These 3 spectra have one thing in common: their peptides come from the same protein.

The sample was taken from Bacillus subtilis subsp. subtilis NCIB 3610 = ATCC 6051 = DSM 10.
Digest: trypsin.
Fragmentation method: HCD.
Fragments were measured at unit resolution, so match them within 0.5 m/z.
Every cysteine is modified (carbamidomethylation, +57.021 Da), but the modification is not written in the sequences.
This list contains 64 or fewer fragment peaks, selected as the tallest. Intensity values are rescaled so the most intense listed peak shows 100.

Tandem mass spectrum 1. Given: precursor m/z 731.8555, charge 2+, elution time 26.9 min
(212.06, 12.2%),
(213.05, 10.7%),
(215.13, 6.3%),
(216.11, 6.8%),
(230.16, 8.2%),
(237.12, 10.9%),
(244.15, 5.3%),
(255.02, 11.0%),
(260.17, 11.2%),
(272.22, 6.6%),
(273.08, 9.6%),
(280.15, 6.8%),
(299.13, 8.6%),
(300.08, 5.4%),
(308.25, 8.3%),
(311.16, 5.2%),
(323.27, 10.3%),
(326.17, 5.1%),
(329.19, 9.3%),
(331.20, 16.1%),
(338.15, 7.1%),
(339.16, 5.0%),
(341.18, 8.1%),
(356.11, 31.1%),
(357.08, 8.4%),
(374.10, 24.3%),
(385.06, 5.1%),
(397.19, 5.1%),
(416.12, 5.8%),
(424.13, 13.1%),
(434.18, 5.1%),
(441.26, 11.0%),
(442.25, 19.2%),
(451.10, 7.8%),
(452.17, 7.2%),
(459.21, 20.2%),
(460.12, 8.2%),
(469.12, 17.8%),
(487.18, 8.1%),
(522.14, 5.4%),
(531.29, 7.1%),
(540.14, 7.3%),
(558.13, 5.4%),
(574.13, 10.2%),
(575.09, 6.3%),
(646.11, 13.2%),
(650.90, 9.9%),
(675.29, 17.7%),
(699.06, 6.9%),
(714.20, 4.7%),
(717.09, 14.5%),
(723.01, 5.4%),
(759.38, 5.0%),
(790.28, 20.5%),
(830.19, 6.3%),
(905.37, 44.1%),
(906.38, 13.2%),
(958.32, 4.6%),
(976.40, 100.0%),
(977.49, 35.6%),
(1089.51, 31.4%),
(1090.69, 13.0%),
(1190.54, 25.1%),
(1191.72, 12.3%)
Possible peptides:
#1 GSQTLADDTDQAIK	near certain, 99%
Assigned peaks:
255.02 → b3-H2O
260.17 → y2
273.08 → b3
331.20 → y3
356.11 → b4-H2O
374.10 → b4
441.26 → y4-H2O
442.25 → y4-NH3
459.21 → y4
460.12 → y4 M+1
469.12 → b5-H2O
487.18 → b5
540.14 → b6-H2O
558.13 → b6
574.13 → y5
650.90 → y12-H2O++
675.29 → y6
723.01 → precursor-H2O++
790.28 → y7
905.37 → y8
906.38 → y8 M+1
958.32 → y9-H2O
976.40 → y9
977.49 → y9 M+1
1089.51 → y10
1090.69 → y10 M+1
1190.54 → y11
1191.72 → y11 M+1

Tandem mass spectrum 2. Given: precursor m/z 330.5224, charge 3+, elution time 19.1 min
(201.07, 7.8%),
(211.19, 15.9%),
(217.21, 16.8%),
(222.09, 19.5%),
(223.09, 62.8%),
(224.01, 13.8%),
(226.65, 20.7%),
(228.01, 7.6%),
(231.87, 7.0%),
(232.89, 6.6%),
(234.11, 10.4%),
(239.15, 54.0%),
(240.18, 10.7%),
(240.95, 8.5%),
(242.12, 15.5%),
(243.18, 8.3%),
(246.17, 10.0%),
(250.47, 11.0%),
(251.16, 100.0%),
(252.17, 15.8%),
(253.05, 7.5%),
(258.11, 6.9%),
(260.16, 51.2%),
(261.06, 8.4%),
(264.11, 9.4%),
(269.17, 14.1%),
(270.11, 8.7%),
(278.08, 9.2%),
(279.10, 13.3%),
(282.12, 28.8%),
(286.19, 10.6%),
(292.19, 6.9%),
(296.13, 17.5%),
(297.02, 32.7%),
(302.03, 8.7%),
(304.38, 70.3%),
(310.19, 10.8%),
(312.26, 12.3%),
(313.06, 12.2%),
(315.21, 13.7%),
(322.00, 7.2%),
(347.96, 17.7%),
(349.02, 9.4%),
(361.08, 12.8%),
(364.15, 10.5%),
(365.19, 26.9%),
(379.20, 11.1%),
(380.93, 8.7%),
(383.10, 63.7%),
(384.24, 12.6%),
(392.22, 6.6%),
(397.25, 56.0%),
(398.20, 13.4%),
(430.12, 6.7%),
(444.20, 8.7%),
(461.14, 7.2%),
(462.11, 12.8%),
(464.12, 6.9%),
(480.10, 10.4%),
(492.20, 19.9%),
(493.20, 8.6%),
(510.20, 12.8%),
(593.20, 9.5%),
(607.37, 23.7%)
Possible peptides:
#1 THGSPIHLK	near certain, 99%
Assigned peaks:
239.15 → b2
242.12 → y2-H2O
251.16 → y7+++
260.16 → y2
278.08 → b3-H2O
296.13 → b3
297.02 → b6++ or y8+++
304.38 → y5++
347.96 → y6++
379.20 → y3-H2O
383.10 → b4
384.24 → b4 M+1
397.25 → y3
398.20 → y3 M+1
593.20 → b6
607.37 → y5

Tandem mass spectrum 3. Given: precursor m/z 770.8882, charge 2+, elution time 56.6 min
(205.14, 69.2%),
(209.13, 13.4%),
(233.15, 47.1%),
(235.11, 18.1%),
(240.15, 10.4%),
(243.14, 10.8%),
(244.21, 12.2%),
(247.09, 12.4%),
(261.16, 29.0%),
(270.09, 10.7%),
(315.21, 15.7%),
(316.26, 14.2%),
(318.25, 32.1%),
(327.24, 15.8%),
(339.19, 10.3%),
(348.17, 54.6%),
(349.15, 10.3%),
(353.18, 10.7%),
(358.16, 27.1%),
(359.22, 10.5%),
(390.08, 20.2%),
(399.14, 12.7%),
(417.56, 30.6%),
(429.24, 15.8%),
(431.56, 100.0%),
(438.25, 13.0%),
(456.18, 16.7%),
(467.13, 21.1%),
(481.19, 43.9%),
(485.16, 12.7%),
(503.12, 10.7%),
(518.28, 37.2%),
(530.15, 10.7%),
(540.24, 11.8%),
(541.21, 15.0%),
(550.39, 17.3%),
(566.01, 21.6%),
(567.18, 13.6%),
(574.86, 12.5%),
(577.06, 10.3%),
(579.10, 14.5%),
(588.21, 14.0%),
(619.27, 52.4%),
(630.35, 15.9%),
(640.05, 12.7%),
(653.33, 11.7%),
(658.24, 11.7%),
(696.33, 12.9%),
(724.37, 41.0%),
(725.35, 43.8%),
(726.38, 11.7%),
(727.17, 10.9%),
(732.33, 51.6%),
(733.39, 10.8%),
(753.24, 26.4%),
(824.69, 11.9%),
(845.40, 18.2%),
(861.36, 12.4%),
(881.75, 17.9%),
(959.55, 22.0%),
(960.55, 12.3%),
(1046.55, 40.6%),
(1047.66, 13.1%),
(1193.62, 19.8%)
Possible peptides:
#1 TMDFSNLLTSLGNK	near certain, 99%
Assigned peaks:
205.14 → a2
233.15 → b2
243.14 → y2-H2O
244.21 → y2-NH3
261.16 → y2
318.25 → y3
348.17 → b3
467.13 → a4
518.28 → y5
619.27 → y6
696.33 → b6
732.33 → y7
733.39 → y7 M+1
845.40 → y8
959.55 → y9
960.55 → y9 M+1
1046.55 → y10
1047.66 → y10 M+1
1193.62 → y11

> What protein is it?
L-cystine-binding protein TcyJ (tcyJ, O34406).

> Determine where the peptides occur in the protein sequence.
TMDFSNLLTSLGNK (79-92), THGSPIHLK (163-171), GSQTLADDTDQAIK (229-242).

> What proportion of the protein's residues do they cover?
37/269 residues (14%).